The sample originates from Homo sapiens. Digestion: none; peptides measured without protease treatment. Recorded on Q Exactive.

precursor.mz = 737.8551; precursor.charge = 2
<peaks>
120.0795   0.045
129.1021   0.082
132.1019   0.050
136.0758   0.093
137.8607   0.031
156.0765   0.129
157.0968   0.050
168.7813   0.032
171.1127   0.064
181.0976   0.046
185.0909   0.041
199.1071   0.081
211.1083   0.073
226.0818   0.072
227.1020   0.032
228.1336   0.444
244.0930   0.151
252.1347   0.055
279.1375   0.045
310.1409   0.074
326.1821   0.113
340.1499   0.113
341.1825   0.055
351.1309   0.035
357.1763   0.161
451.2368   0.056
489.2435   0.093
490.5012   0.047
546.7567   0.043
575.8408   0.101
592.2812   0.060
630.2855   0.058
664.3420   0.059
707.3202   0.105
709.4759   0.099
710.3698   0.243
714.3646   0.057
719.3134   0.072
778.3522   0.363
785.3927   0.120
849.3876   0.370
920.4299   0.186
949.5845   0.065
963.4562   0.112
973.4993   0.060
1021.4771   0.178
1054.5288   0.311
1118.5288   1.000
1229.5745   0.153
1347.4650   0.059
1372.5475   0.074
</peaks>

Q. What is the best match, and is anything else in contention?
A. INEPTAAAM(+15.99)AYGLH [confident, 99%]

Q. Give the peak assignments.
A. immonium Y 136.08; y1 156.08; internal GL 171.11; internal PT-18 181.10; internal PT 199.11; b2-17 211.11; internal NE-18 226.08; internal EP 227.10; b2 228.13; internal NE 244.09; y3 326.18; b3-17 340.15; internal PTAA 341.18; b3 357.18; y4 489.24; y6 707.32; y7 778.35; y8-64 785.39; y8 849.39; y9 920.43; y10 1021.48; y11-64 1054.53; y11 1118.53